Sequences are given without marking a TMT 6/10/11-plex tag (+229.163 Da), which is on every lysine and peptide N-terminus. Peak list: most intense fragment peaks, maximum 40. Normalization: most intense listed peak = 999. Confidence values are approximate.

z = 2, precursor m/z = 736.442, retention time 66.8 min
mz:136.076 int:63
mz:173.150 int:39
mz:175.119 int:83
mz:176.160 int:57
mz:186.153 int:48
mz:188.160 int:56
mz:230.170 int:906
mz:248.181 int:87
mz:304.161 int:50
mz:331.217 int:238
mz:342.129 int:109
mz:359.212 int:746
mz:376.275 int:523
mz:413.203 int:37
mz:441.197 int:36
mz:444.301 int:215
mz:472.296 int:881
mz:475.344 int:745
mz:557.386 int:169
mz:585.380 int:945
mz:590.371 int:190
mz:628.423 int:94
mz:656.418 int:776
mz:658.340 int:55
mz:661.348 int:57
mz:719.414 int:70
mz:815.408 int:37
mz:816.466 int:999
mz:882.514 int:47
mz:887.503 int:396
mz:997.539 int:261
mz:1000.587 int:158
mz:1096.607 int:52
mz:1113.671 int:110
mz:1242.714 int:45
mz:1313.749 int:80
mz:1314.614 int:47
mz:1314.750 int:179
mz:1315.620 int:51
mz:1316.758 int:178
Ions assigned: y1 376.275, y2 475.344, y3 590.371, y4 719.414, y5 816.466, y6 887.503, y7 1000.587, y8 1113.671, b1 359.212, b2 472.296, b3 585.380, b4 656.418, b6 882.514, b7 997.539, b8 1096.607, a1 331.217, a2 444.301, a3 557.386, a4 628.423, internal PED 342.129, internal PEDV 441.197, cleaved tag 230.170
Peptide call: ELLAPEDVK
How sure: high
Could also be: -
Chemical formula: C61[13C]8H116N12[15N]2O20
Bonds covered: 8 of 8
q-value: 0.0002
Protein: 2-(3-amino-3-carboxypropyl)histidine synthase subunit 2 (Dph2, Q9VFE9)
Position in protein: 76-84
Protein's organism: Drosophila melanogaster
Order taken from the database: none

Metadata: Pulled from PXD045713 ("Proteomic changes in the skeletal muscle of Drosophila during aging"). The sample comes from Drosophila melanogaster. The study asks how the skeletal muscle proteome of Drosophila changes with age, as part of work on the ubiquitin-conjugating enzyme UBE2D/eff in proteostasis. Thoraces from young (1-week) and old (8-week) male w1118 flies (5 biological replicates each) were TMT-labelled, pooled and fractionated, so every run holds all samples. Sample details: run type: fraction series; strain: w1118; material: thorax (skeletal muscle), male; mixed conditions: age 1 week and 8 weeks; fraction: 9. Enzymatic digestion was performed using trypsin. Instrument: Orbitrap Fusion, HCD.